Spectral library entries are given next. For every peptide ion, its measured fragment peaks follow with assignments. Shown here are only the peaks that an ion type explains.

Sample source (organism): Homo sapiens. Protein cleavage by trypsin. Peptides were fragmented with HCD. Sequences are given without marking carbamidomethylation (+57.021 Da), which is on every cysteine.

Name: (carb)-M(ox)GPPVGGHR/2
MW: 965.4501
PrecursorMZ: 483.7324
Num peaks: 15
70.066 711 imm P
72.082 136 imm V
110.072 132 imm H
112.087 132 imm R-NH3
163.053 134 a1
175.119 985 y1
191.048 606 b1
248.069 118 b2
312.179 145 y2
360.201 791 y7²⁺
388.712 145 y8²⁺
426.220 947 y4
622.339 999 y6
719.396 132 y7
776.415 848 y8
Match confidence: confident